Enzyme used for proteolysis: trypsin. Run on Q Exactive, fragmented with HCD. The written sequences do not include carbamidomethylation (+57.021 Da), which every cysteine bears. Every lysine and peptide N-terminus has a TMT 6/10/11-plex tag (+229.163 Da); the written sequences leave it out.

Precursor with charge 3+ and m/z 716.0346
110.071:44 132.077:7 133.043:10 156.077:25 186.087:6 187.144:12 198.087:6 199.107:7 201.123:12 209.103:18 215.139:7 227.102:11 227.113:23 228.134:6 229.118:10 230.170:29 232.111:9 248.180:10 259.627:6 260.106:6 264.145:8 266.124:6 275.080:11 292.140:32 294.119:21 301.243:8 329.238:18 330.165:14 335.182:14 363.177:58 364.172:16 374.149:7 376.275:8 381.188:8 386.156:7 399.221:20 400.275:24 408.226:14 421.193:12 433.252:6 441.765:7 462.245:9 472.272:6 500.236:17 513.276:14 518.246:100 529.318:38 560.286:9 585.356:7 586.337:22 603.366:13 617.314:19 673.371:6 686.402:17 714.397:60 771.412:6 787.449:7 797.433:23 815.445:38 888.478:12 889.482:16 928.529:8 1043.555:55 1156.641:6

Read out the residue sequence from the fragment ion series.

The precursor ion at m/z 716.0346 carries charge 3+, so its neutral mass is 2145.082 Da.

y series, reading in from the C-terminus, initial value water plus a proton (19.018):
y1 156.077: +137.059 = H
y2 227.113: +71.036 = A
y3 364.172: +137.059 = H
y4 421.193: +57.021 = G
y5 518.246: +97.053 = P
y6 617.314: +99.068 = V
MH+ - last y ion: 1528.78 = a gap, not read here

Here is the b series, read from the N-terminus and starting from a proton (1.007):
b1 329.238: +328.231 = V with the terminal +229.16
b2 400.275: +71.037 = A
b3 529.318: +129.043 = E
b4 586.337: +57.019 = G
b5 714.397: +128.060 = Q
b6 815.445: +101.048 = T
b7 928.529: +113.084 = L/I
b8 1043.555: +115.026 = D
b9 1156.641: +113.086 = L/I

Given the precursor mass, the b ion at 1156.641 and the y ion at 617.314 break bonds that are 373.14 apart: a gap, not read here

That gives VAEGQTLDL[373.14 Da]VPGHAH; these steps do not settle the rest. Mass does not tell L from I, so L stands for either.

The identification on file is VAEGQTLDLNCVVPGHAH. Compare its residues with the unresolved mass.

NC(+57.02)V accounts for the 373.14 gap (calc. 373.142).
Peptide mass: 2145.084 Da (calculated).

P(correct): 99%
Assigned peaks:
110.071: imm H
133.043: imm C(cam)
156.077: y1
186.087: GQ internal
187.144: TL-CO internal
201.123: LD-CO internal
209.103: y2-H2O
215.139: TL internal
227.113: y2
228.134: LN internal
229.118: LD internal
230.170: intact tag
232.111: CV-CO internal
259.627: y5^2+
260.106: CV internal
266.124: GHA internal
275.080: NC internal
292.140: PGH internal
301.243: a1
329.238: b1
330.165: TLD internal
363.177: PGHA internal
364.172: y3
374.149: NCV internal
400.275: b2
421.193: y4
518.246: y5
529.318: b3
586.337: b4
617.314: y6
686.402: a5
714.397: b5
787.449: a6
797.433: b6-H2O
815.445: b6
928.529: b7
1043.555: b8
1156.641: b9